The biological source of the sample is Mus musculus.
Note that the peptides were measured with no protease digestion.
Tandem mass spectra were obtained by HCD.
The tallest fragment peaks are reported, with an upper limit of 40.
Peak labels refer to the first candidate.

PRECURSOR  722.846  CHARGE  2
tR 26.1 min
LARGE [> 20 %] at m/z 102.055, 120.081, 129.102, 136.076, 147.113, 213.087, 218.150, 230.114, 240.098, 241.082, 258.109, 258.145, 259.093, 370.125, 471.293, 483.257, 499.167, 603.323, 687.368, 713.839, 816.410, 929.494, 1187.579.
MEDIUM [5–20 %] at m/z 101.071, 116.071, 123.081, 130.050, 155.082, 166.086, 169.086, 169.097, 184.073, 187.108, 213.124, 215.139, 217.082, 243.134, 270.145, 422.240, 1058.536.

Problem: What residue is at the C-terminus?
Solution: K (lysine).

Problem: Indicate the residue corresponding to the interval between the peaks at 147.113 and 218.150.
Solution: Observed difference: 71.037. Matching residue: alanine (A). Residue mass: 71.037.

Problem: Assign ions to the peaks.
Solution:
471.293,y5
713.839,precursor-H2O++
129.102,y1-H2O
241.082,b2-NH3
816.410,y8
687.368,y7
929.494,y9
259.093,EE internal
499.167,b4-NH3
102.055,Imm-E
218.150,y2
258.109,b2
370.125,b3-NH3
230.114,a2
1187.579,y11
147.113,y1
240.098,b2-H2O
101.071,a1
243.134,EL internal
1058.536,y10
217.082,ES internal
155.082,PG internal
215.139,EL-CO internal

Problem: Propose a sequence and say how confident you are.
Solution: QEEELESEPGVAK [99%]

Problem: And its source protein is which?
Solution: Mitochondrial transcription rescue factor 1 (Mtres1, Q9CQF4), residues 118 to 130.

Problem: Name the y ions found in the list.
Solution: y1, y2, y5, y7, y8, y9, y10 and y11.

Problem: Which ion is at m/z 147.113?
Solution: m/z 147.113: y1, the last residue (K), charge 1+.

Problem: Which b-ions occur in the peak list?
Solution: b2.